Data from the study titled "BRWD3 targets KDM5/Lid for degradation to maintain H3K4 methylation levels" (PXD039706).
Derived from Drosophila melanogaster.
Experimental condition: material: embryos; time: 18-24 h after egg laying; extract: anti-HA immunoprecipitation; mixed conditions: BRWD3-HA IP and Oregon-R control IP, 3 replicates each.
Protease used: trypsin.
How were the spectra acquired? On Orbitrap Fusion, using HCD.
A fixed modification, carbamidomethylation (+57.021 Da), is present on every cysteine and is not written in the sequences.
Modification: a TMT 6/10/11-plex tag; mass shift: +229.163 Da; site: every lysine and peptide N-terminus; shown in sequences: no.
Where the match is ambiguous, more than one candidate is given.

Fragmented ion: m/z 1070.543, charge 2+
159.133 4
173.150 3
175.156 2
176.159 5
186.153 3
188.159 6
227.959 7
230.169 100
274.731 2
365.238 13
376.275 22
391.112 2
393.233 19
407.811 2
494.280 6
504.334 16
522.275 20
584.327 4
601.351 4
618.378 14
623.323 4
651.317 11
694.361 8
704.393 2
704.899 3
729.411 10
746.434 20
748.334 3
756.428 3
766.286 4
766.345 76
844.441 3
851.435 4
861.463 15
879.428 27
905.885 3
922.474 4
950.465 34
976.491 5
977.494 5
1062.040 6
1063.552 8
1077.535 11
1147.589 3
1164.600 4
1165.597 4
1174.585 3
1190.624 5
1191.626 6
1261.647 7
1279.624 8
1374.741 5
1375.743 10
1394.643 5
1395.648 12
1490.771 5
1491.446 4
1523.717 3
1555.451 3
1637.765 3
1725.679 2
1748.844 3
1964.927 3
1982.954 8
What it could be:
* YEEDLALTDDQNQK (confidence 0.99)
Mods: only the fixed ones; Molecular formula: C86[13C]8H148N20[15N]2O34; Monoisotopic mass: 2139.0737 Da; Share of listed intensity explained: 79%; Measured neutral mass: 2139.071 Da
Ions assigned: 230.169: intact tag | 365.238: a1 | 376.275: y1 | 393.233: b1 | 494.280: a2 | 504.334: y2 | 522.275: b2 | 601.351: y3-NH3 | 618.378: y3 | 623.323: a3 | 651.317: b3 | 729.411: y4-NH3 | 746.434: y4 | 748.334: b4-H2O | 766.345: b4 | 844.441: y5-NH3 | 851.435: a5 | 861.463: y5 | 879.428: b5 | 922.474: a6 | 950.465: b6 | 976.491: y6 | 977.494: y6 M+1 | 1063.552: b7 | 1077.535: y7 | 1164.600: b8 | 1165.597: b8 M+1 | 1190.624: y8 | 1191.626: y8 M+1 | 1261.647: y9 | 1279.624: b9 | 1374.741: y10 | 1394.643: b10